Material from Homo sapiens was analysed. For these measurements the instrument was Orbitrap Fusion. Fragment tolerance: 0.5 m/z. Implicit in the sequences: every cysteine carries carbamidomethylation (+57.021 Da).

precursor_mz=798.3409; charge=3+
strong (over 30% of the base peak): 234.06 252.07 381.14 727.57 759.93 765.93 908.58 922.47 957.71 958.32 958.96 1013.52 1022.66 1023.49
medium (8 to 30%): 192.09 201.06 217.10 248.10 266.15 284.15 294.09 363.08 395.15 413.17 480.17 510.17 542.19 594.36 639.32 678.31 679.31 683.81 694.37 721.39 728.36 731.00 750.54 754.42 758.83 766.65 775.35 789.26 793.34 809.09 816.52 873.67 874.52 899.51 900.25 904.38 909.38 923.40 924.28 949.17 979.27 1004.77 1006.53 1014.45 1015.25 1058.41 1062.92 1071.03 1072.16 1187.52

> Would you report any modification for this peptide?
Yes, report a heavy SILAC label on K2, phosphorylation on S5, a heavy SILAC label on K12, a heavy SILAC label on K15 and a heavy SILAC label on K19.

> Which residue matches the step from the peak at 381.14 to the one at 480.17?
The peaks are 99.03 apart, matching valine (V) with residue mass 99.07.

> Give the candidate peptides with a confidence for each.
DK[Label:13C(6)15N(2)]EVS[Phospho]DDEAEEK[Label:13C(6)15N(2)]EDK[Label:13C(6)15N(2)]EEEK[Label:13C(6)15N(2)] (99%)

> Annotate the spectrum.
precursor-H3PO4^3 765.93
y17-H3PO4^2 1022.66
y18^3 759.93
y7 922.47
b2-H2O 234.06
y15^2 957.71
y15-H3PO4^2 908.58
b3 381.14
b2 252.07
y2 284.15
y8 1058.41
y2-H2O 266.15
y13^2 816.52
y6 793.34
y9 1187.52
y5 678.31
y7+i 923.40
b17-H3PO4^2 1006.53
y7-H2O 904.38
y12^2 758.83
y3-H2O 395.15
y6-H2O 775.35
y3 413.17
y11^2 694.37
y4 542.19
b18-H3PO4^2 1071.03
y9^2 594.36
b4 480.17

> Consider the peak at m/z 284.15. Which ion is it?
You are looking at y2 at m/z 284.15, which corresponds to the last 2 residues (EK), charge 1+.